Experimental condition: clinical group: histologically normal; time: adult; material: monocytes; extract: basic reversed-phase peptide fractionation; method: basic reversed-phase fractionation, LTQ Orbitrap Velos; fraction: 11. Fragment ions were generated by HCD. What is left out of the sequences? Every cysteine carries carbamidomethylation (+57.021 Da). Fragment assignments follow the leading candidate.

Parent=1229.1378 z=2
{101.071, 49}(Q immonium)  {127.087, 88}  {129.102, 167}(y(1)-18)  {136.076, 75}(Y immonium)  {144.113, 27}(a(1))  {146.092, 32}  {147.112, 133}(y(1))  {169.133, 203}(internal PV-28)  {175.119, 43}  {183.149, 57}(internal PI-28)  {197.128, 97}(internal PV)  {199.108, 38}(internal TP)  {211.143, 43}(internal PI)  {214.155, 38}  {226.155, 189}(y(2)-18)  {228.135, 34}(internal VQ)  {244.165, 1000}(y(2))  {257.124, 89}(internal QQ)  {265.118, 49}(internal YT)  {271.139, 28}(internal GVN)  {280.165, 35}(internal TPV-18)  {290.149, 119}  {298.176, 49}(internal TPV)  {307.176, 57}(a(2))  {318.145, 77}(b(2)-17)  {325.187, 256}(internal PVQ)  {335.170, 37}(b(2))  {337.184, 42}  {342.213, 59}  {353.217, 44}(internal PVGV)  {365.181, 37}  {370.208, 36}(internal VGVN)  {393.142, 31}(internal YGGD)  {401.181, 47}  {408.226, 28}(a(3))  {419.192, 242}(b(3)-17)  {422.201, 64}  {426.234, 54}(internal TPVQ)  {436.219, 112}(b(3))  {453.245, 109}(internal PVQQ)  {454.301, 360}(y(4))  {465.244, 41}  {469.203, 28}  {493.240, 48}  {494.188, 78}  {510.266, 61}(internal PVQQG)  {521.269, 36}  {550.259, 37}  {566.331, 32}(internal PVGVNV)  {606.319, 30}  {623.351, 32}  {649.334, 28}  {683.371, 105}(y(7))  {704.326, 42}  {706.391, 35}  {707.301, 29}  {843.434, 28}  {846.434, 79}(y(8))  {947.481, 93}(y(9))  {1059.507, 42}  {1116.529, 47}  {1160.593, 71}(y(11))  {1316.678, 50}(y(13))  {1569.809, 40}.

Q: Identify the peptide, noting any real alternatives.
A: [Carbamyl]-KYTPVQQGPVGVNVTYGGDPIPK
Confidence: 95%

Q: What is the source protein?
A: Filamin-A (FLNA, P21333), residues 936 to 958.

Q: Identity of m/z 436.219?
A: m/z 436.219 = b(3); the first 3 residues (KYT), charge 1+.

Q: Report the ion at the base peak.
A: The ion observed at m/z 244.165 is y(2). It represents the last 2 residues (PK), charge 1+.

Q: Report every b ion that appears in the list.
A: b2 and b3.